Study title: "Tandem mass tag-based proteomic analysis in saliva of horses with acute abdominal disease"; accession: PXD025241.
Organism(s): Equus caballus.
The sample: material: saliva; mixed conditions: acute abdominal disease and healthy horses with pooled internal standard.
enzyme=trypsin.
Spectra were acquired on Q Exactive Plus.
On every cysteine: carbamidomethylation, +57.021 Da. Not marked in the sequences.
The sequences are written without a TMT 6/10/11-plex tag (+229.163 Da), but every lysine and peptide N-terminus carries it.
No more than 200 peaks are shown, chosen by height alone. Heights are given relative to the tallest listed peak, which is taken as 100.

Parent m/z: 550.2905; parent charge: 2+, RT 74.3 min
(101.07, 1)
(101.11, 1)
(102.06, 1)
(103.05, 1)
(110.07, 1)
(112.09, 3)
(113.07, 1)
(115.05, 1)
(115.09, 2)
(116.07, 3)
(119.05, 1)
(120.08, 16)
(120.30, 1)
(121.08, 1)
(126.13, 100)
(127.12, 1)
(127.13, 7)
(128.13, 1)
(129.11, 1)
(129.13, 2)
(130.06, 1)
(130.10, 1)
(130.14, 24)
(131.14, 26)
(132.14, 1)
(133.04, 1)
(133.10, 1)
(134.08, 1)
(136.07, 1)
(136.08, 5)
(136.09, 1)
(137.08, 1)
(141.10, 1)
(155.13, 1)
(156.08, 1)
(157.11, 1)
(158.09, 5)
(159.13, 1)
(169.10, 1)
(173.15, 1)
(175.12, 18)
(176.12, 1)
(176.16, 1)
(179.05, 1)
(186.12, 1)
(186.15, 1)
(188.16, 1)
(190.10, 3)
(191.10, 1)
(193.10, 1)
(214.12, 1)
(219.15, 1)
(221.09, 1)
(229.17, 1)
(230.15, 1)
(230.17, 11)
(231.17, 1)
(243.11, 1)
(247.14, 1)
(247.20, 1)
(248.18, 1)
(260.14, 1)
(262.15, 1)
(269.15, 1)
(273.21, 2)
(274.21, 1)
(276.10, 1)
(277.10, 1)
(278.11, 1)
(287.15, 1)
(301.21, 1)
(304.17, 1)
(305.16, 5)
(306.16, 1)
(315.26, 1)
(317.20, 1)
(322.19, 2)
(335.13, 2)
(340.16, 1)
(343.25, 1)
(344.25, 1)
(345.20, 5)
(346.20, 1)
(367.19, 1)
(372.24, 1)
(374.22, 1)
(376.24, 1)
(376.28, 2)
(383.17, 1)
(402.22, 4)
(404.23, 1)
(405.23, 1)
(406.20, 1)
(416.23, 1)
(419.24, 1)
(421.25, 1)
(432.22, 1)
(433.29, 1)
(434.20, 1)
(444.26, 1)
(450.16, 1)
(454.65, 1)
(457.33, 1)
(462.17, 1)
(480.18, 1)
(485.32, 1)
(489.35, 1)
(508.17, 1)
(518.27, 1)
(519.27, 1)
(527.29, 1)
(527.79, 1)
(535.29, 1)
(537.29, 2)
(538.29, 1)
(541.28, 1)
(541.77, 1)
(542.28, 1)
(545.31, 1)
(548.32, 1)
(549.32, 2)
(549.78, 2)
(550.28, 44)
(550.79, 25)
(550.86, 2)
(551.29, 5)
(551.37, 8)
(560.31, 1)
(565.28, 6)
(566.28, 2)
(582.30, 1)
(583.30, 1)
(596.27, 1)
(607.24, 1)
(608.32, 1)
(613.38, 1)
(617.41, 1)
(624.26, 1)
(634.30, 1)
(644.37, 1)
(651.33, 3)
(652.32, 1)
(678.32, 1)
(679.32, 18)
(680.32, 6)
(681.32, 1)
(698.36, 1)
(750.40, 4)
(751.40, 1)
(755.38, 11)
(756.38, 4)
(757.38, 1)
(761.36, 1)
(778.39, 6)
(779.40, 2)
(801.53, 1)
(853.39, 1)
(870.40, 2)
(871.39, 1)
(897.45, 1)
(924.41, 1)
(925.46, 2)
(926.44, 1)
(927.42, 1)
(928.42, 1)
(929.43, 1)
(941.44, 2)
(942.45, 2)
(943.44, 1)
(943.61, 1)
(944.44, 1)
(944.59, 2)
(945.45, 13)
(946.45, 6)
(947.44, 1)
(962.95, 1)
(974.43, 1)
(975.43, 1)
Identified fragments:
Imm-R-17	112.09
Imm-F	120.08
Imm-F iso1	121.08
tag reporter	126.13
tag reporter	127.12
tag reporter	127.13
tag reporter	128.13
Imm-R	129.11
tag reporter	129.13
tag reporter	130.14
tag reporter	131.14
tag reporter iso1	132.14
Imm-Y	136.08
Imm-Y iso1	137.08
y1-18	157.11
y1-17	158.09
y1	175.12
y1 iso1	176.12
internal-NV-28	186.12
internal-GY-28	193.10
internal-NV	214.12
internal-VF-28	219.15
internal-GY	221.09
cleaved tag	230.17
cleaved tag iso1	231.17
internal-VF	247.14
internal-YN	278.11
y2-17	305.16
y2-17 iso1	306.16
a1	317.20
y2	322.19
internal-GYN	335.13
b1	345.20
b1 iso1	346.20
a2	374.22
b2	402.22
y3-17	404.23
y3-17 iso1	405.23
y3	421.25
internal-GYNV	434.20
y4-17	518.27
y4-17 iso1	519.27
a3	537.29
a3 iso1	538.29
precursor-17^2	541.77
precursor-17^2 iso1	542.28
precursor^2	550.28
precursor^2 iso1	550.79
precursor^2 iso2	551.29
b3	565.28
b3 iso1	566.28
a4	651.33
b4	679.32
b4 iso1	680.32
y5	698.36
a5	750.40
a5 iso1	751.40
y6	755.38
y6 iso1	756.38
y6 iso2	757.38
b5	778.39
b5 iso1	779.40
b6	925.46
Peptide: DGYNVFR
Confidence: 0.98
Monoisotopic mass: 1098.5661 Da; Mass error: +0.3 ppm; Matched intensity: 78%; Order not shown by the fragments: none